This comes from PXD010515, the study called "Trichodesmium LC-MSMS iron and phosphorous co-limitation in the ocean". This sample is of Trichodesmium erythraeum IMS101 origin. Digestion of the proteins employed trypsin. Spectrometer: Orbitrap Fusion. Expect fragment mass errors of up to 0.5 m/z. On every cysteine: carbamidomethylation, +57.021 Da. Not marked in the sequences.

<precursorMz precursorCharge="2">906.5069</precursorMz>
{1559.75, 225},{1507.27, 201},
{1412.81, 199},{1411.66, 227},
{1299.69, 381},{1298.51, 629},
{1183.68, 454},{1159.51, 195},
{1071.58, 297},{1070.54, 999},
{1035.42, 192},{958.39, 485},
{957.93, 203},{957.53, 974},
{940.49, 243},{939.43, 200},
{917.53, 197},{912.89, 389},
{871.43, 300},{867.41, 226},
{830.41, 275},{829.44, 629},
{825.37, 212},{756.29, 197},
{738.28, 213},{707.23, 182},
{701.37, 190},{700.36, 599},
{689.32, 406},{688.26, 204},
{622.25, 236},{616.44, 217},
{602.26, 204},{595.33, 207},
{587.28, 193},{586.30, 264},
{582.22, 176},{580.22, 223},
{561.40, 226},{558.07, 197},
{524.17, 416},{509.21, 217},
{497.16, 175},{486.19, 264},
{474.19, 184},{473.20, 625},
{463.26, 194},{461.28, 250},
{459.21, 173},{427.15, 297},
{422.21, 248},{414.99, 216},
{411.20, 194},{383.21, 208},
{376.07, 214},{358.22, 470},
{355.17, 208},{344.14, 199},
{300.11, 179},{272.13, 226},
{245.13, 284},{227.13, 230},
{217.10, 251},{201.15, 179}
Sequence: GVPFLDLIQEGALGLNR
Match confidence: secure
Formula: C82H134N22O24
Calculated mass: 1810.9941 Da
Precursor mass error: +2.8 ppm
Bond coverage: 8 of 16
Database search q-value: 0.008
Species: Trichodesmium erythraeum
Measured neutral mass: 1810.999 Da
Order taken from the database: G1-F4, G11-L13, G14-R17
Fragment ions: {"y(2)-NH3": 272.13, "b(4)-H2O": 383.21, "y(4)": 459.21, "a(5)": 486.19, "y(7)": 700.36, "y(7) isotope": 701.37, "y(8)": 829.44, "y(8) isotope": 830.41, "y(9)-H2O": 939.43, "y(9)-NH3": 940.49, "y(9)": 957.53, "y(10)": 1070.54, "y(10) isotope": 1071.58, "y(11)": 1183.68, "y(12)": 1298.51, "y(12) isotope": 1299.69, "y(13)": 1411.66, "y(13) isotope": 1412.81}